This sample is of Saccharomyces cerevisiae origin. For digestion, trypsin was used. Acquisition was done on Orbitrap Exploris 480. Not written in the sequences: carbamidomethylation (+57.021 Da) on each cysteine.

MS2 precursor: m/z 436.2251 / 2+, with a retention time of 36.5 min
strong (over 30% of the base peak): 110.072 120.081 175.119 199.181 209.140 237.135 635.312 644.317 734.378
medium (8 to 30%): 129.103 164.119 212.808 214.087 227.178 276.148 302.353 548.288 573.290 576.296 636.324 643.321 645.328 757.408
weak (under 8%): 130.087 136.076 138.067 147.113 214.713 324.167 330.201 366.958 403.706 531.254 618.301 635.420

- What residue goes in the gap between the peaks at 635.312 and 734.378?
  Peak-to-peak difference 99.066; matches valine (V), residue mass 99.068.

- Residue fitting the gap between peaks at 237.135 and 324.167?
  Gap: 87.032 | Match: serine (S) | Residue mass: 87.032

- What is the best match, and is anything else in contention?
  {"HVSPFER": 0.95}

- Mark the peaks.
  y1 at 175.12 | y4 at 548.29 | y5 at 635.31 | y6 at 734.38 | b2 at 237.14 | b3 at 324.17 | y4-NH3 at 531.25 | a2 at 209.14 | imm. H at 110.07 | imm. F at 120.08

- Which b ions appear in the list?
  b2 and b3.

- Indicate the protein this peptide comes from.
  Meiotic sister-chromatid recombination protein 6, mitochondrial (MSC6, Q08818), residues 50 to 56.

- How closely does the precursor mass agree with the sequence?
  Theory gives m/z 436.2247; the error is then +1.0 ppm.